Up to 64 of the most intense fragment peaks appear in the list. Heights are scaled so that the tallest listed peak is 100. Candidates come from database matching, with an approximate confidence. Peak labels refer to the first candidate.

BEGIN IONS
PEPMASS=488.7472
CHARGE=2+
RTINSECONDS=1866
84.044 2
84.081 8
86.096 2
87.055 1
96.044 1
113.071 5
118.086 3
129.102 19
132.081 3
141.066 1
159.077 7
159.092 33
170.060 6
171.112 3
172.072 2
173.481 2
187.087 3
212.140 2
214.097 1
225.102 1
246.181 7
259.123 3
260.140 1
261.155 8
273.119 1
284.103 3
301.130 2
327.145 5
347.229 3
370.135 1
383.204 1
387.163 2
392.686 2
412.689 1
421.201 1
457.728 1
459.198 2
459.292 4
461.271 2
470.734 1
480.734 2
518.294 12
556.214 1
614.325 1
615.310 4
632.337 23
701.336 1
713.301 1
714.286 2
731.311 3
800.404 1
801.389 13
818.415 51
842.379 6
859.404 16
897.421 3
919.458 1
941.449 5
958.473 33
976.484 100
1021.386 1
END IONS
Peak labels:
118.086 y1
246.181 y2
347.229 y3
461.271 y4
518.294 y5
632.337 y6
818.415 y7
919.458 y8
159.077 b2
459.198 b4
731.311 b7
859.404 b8
614.325 y6-H2O
615.310 y6-NH3
800.404 y7-H2O
801.389 y7-NH3
141.066 b2-H2O
327.145 b3-H2O
713.301 b7-H2O
714.286 b7-NH3
842.379 b8-NH3
421.201 b8-H2O^2
976.484 precursor
172.072 internal NG
273.119 internal GNT
301.130 internal WN
387.163 internal NGNT
84.081 imm. K-NH3
87.055 imm. N
159.092 imm. W
Top candidate: GTWNGNTKV
Certainty: 99%
Elemental formula: C42H65N13O14 | Precursor error: +2.5 ppm | Matched intensity: 72% | Cleavages seen: 8 of 8 | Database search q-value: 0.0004 | From protein: Tyrosine-protein kinase Fyn (FYN, P06241) | Residues: 288-296 | Taxon: Homo sapiens | Neutral mass: 975.480 Da | Order taken from the database: none

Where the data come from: Sample: Homo sapiens. Recorded for this sample: run type: fraction series; strain: SK-N-MC expressing HLA-A*02:01; material: cells; health: Ewing sarcoma; treatment: untreated; extract: HLA class I peptides (bb7.2 immunoprecipitation); fraction: 2. No protease digestion was performed before the peptides were measured. Spectra were acquired on Orbitrap Fusion.